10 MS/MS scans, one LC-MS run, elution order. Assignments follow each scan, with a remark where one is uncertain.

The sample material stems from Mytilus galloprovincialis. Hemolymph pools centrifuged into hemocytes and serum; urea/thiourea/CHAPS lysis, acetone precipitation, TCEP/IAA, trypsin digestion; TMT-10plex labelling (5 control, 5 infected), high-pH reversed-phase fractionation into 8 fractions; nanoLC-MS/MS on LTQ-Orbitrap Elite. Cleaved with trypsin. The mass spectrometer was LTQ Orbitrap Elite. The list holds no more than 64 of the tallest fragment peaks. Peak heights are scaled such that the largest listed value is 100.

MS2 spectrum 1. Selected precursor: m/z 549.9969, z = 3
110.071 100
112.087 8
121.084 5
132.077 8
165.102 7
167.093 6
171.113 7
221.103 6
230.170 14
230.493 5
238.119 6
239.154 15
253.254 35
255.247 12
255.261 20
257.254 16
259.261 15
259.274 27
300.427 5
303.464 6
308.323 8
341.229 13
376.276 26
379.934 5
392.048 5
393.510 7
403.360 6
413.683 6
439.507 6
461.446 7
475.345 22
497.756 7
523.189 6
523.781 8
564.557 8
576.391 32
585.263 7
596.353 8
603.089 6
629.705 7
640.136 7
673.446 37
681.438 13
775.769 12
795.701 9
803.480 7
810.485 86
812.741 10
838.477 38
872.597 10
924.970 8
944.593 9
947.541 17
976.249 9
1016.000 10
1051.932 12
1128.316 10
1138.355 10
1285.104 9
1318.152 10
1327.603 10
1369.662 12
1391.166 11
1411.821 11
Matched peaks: 376.276 = y1 +K(+229.16), 475.345 = y2 +V, 576.391 = y3 +T, 673.446 = y4 +P, 341.229 = b3 +LAR, 596.353 = b6 +PGT, 838.477 = b8 +IE, 239.154 = b5-H2O++, 810.485 = a8, 110.071 = Imm-H, 112.087 = Imm-R-NH3, 230.170 = cleaved tag
Top hit: LARPGTIEHPTVK(+229.16)
Confidence: 0.99
Alternatives: none close

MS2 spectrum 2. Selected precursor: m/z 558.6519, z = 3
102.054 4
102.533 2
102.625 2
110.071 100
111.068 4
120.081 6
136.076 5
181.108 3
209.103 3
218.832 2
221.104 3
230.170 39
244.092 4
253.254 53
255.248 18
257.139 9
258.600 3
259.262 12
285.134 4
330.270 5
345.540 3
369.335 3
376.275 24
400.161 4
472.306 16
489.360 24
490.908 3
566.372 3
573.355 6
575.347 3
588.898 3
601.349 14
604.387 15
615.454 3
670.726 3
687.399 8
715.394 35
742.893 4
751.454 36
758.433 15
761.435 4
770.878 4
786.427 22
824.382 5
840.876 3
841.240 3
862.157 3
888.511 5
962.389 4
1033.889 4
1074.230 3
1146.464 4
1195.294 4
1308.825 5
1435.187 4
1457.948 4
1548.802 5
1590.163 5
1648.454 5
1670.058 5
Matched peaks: 376.275 = y1 +K(+229.16), 489.360 = y2 +I, 604.387 = y3 +D, 751.454 = y4 +F, 888.511 = y5 +H, 472.306 = b2 +K(+229.16)N, 601.349 = b3 +E, 715.394 = b4 +N, 786.427 = b5 +A, 330.270 = a1, 573.355 = a3, 687.399 = a4, 758.433 = a5, 181.108 = internal-AH-CO, 209.103 = internal-AH, 244.092 = internal-NE, 257.139 = internal-HF-CO, 285.134 = internal-HF, 400.161 = internal-HFD, 102.054 = Imm-E, 110.071 = Imm-H, 120.081 = Imm-F, 230.170 = cleaved tag
Top hit: K(+229.16)NENAHFDIK(+229.16)
Confidence: 0.98
Alternatives: none close

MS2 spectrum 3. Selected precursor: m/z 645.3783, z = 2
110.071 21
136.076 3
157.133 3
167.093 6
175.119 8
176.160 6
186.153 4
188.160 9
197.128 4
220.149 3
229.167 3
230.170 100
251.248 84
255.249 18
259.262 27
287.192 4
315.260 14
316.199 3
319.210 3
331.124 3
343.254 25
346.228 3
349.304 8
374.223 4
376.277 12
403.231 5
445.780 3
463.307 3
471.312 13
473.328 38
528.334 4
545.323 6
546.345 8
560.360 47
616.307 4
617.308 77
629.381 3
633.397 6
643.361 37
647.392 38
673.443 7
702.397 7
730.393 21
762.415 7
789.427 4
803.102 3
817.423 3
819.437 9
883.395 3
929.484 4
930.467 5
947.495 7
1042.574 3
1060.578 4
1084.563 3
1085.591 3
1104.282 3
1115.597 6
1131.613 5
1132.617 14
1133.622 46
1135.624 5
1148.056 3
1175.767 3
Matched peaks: 376.277 = y1 +K(+229.16), 473.328 = y2 +P, 560.360 = y3 +S, 647.392 = y4 +S, 762.415 = y5 +N(+0.98), 819.437 = y6 +G, 947.495 = y7 +Q, 343.254 = b1 +(+229.16)-L, 471.312 = b2 +Q, 528.334 = b3 +G, 643.361 = b4 +N(+0.98), 730.393 = b5 +S, 817.423 = b6 +S, 629.381 = y4-H2O, 929.484 = y7-H2O, 930.467 = y7-NH3, 315.260 = a1, 702.397 = a5, 789.427 = a6, 230.170 = cleaved tag
Top hit: (+229.16)-LQGN(+0.98)SSPK(+229.16)
Confidence: 0.99
Alternatives: none close

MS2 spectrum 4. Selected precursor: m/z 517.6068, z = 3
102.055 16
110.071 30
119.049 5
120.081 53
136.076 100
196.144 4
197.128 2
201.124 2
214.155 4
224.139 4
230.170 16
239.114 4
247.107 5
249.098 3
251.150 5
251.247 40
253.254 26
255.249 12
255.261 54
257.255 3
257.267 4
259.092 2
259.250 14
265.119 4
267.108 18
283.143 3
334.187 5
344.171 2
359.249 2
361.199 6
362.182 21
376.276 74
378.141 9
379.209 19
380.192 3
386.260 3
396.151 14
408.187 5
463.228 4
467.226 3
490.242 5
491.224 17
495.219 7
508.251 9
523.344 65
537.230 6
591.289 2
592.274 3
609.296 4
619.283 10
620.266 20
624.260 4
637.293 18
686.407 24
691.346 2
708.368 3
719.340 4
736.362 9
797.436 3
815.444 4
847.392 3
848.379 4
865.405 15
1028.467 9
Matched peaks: 376.276 = y1 +K(+229.16), 523.344 = y2 +F, 686.407 = y3 +Y, 815.444 = y4 +E, 379.209 = b3 +QLH, 508.251 = b4 +E, 637.293 = b5 +E, 736.362 = b6 +V, 865.405 = b7 +E, 1028.467 = b8 +Y, 359.249 = y1-NH3, 797.436 = y4-H2O, 224.139 = b2-H2O, 361.199 = b3-H2O, 362.182 = b3-NH3, 490.242 = b4-H2O, 491.224 = b4-NH3, 619.283 = b5-H2O, 620.266 = b5-NH3, 719.340 = b6-NH3, 847.392 = b7-H2O, 848.379 = b7-NH3, 214.155 = a2, 609.296 = a5, 708.368 = a6, 239.114 = internal-HE-CO, 249.098 = internal-HE-H2O, 251.150 = internal-LH, 259.092 = internal-EE, 267.108 = internal-HE, 378.141 = internal-HEE-H2O, 380.192 = internal-LHE, 396.151 = internal-HEE, 495.219 = internal-HEEV, 102.055 = Imm-E, 110.071 = Imm-H, 120.081 = Imm-F, 136.076 = Imm-Y, 230.170 = cleaved tag
Top hit: QLHEEVEYFK(+229.16)
Confidence: 0.99
Alternatives: none close

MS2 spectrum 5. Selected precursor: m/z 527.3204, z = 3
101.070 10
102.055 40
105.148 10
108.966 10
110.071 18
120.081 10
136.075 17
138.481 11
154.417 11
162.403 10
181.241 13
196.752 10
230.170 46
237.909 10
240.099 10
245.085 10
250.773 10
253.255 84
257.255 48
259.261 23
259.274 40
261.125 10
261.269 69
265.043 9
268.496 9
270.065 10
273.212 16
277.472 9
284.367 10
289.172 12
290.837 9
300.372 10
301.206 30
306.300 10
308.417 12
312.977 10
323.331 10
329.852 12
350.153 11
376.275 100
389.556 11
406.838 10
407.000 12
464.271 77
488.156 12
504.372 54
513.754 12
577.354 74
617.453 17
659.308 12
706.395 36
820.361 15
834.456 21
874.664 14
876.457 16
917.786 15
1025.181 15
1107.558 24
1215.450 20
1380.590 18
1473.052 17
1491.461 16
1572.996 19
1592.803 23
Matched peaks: 376.275 = y1 +K(+229.16), 301.206 = b1 +(+229.16)-A, 464.271 = b2 +Y, 577.354 = b3 +I, 706.395 = b4 +E, 834.456 = b5 +Q, 273.212 = a1, 101.070 = Imm-Q, 102.055 = Imm-E, 136.075 = Imm-Y, 230.170 = cleaved tag
Top hit: (+229.16)-AYIEQQIQK(+229.16) selected as M+1
Confidence: 0.90
Alternatives: none close

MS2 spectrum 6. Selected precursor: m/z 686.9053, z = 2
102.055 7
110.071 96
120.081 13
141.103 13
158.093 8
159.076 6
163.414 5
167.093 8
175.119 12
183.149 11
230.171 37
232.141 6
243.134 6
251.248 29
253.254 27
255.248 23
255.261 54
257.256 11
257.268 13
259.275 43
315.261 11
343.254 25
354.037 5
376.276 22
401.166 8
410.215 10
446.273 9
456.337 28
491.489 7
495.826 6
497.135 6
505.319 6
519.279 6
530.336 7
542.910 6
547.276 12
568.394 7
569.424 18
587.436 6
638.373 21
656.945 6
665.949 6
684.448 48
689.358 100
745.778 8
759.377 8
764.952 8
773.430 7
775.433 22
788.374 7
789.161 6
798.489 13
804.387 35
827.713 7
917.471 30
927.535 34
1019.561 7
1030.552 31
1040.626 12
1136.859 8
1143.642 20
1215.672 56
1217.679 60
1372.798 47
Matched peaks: 175.119 = y1 +R, 232.141 = y2 +G, 446.273 = y4 +IT, 689.358 = y6 +NE, 804.387 = y7 +N(+0.98), 917.471 = y8 +L, 1030.552 = y9 +I, 343.254 = b1 +(+229.16)-L, 456.337 = b2 +I, 569.424 = b3 +L, 684.448 = b4 +N(+0.98), 798.489 = b5 +N, 927.535 = b6 +E, 1040.626 = b7 +I, 158.093 = y1-NH3, 315.261 = a1, 1372.798 = precursor, 102.055 = Imm-E, 230.171 = cleaved tag
Top hit: (+229.16)-LILN(+0.98)NEITGR
Confidence: 0.99
Alternatives: none close

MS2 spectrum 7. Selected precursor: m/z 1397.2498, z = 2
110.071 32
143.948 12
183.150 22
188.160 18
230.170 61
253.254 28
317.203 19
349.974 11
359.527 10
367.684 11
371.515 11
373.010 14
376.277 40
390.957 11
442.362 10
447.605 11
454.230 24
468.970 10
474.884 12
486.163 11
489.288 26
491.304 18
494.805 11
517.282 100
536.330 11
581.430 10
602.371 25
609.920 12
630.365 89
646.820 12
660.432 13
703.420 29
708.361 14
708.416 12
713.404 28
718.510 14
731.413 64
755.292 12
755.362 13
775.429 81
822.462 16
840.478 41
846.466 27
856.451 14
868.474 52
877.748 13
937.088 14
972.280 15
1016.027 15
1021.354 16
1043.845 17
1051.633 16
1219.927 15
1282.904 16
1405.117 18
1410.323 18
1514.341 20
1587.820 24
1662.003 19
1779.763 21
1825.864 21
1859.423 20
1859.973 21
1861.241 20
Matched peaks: 376.277 = y1 +K(+229.16), 491.304 = y2 +D, 775.429 = y4 +HF, 846.466 = y5 +A, 317.203 = b1 +(+229.16)-S, 517.282 = b3 +AE, 630.365 = b4 +L, 731.413 = b5 +T, 868.474 = b6 +H, 713.404 = b5-H2O, 489.288 = a3, 602.371 = a4, 703.420 = a5, 840.478 = a6, 454.230 = internal-PIEN, 110.071 = Imm-H, 230.170 = cleaved tag
Top hit: (+229.16)-SAELTHPIENIAAEEIAHFDK(+229.16)
Confidence: 0.90
Alternatives: none close

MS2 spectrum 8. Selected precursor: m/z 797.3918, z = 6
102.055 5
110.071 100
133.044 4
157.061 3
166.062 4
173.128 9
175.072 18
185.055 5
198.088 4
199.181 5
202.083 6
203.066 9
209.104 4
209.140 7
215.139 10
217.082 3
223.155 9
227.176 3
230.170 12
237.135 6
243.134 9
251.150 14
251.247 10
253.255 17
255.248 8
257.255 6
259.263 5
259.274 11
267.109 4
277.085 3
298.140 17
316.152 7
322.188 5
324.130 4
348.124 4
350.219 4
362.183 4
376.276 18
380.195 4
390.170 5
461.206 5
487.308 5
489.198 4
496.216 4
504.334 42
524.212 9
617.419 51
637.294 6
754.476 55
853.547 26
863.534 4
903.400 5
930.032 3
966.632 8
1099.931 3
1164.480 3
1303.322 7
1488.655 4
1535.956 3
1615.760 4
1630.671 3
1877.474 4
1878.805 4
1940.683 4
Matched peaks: 376.276 = y1 +K(+229.16), 504.334 = y2 +Q, 617.419 = y3 +L, 754.476 = y4 +H, 853.547 = y5 +V, 966.632 = y6 +I, 203.066 = b2 +DS, 316.152 = b3 +I, 487.308 = y2-NH3, 185.055 = b2-H2O, 298.140 = b3-H2O, 175.072 = a2, 199.181 = internal-IL-CO, 202.083 = internal-SN, 209.104 = internal-HA, 209.140 = internal-HV-CO, 215.139 = internal-LE-CO, 217.082 = internal-SE, 223.155 = internal-LH-CO, 227.176 = internal-IL, 237.135 = internal-HV, 243.134 = internal-LE, 251.150 = internal-LH, 267.109 = internal-EH, 277.085 = internal-EM(+15.99), 322.188 = internal-ALH, 324.130 = internal-HAD, 348.124 = internal-EM(+15.99)A, 350.219 = internal-LHV, 362.183 = internal-EHL-H2O, 380.195 = internal-EHL, 390.170 = internal-LEM(+15.99), 461.206 = internal-LEM(+15.99)A, 489.198 = internal-DEMI, 102.055 = Imm-E, 110.071 = Imm-H, 133.044 = Imm-C(cam), 230.170 = cleaved tag
Top hit: DSILEM(+15.99)ALHVNDHDEMIIHADAEHLELGC(+57.02)ASNSEIVHLQK(+229.16)
Confidence: 0.30
Alternatives: DSILEMALHVNDHDEM(+15.99)IIHADAEHLELGC(+57.02)ASNSEIVHLQK(+229.16), 0.25
Same sequence; the site is what is uncertain.

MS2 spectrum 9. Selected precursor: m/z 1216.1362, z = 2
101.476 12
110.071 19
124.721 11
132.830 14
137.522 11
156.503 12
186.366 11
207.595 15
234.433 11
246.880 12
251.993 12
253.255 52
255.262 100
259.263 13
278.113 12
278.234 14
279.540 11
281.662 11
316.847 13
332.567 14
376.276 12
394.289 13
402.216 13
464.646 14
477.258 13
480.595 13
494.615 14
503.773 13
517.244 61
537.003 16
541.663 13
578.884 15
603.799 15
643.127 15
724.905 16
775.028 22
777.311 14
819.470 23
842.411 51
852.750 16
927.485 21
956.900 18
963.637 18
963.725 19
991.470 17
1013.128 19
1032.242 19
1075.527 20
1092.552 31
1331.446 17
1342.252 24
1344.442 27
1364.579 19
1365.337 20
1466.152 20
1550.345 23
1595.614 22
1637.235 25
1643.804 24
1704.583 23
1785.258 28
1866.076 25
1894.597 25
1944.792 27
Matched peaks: 376.276 = y1 +K(+229.16), 927.485 = y6, 402.216 = b2 +(+229.16)-GD, 517.244 = b3 +D, 842.411 = b6 +PVE, 1092.552 = b8 +IH, 110.071 = Imm-H
Top hit: (+229.16)-GDDPVEIHIALN(+0.98)GFDMTK(+229.16)
Confidence: 0.55
Alternatives: none close

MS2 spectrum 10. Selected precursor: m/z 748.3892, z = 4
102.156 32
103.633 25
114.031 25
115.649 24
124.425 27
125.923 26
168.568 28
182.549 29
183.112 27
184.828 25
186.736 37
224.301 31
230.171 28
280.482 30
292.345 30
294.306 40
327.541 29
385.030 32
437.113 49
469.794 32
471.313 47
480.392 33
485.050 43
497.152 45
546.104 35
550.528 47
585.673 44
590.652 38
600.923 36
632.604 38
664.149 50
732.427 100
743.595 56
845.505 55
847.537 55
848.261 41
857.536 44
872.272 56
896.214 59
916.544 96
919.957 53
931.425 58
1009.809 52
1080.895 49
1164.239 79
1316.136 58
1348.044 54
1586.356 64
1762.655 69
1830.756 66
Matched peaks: 471.313 = b2 +(+229.16)-QI, 732.427 = b4 +FN, 845.505 = b5 +L, 916.544 = b6 +A, 230.171 = cleaved tag
Top hit: (+229.16)-QIFNLAIPQIDTN(+0.98)GNEELEIGEFR
Confidence: 0.35
Alternatives: (+229.16)-QIFNLAIPQIDTNGN(+0.98)EELEIGEFR, 0.05